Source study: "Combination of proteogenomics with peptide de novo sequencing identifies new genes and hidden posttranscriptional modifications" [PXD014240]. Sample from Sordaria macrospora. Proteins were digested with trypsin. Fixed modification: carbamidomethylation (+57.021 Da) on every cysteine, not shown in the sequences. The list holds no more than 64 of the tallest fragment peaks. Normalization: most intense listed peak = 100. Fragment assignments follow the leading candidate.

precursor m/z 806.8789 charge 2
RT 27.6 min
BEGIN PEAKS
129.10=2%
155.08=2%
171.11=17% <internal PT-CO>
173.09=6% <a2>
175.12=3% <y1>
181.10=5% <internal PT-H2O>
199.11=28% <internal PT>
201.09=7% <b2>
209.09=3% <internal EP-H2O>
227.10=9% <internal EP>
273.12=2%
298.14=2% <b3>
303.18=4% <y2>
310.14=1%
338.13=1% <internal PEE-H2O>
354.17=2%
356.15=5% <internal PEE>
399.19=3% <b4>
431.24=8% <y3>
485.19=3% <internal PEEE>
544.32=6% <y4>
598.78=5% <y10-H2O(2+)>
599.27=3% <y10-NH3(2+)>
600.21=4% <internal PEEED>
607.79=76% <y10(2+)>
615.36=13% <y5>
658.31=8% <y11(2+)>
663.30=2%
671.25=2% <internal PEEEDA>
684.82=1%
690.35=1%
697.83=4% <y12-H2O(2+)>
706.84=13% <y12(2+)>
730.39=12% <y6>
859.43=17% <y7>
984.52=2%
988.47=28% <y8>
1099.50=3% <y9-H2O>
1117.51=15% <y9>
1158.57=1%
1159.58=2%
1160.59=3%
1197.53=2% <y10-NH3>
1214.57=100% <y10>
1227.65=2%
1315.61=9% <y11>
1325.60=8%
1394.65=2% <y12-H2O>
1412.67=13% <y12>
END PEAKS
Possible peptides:
1) AEPTPEEEDALQQR [99%]
Formula: C66H105N19O28
Monoisotopic mass: 1611.7376 Da
Precursor error: +3.5 ppm
Matched intensity: 93%
Cleavages seen: 12 of 13
From protein: Vacuolar protein-sorting-associated protein 46 (SMACR_06857, A0A8S8ZNF4)
Species: Sordaria macrospora
Observed mass: 1611.743 Da
Stretches of unproven order: A1-E2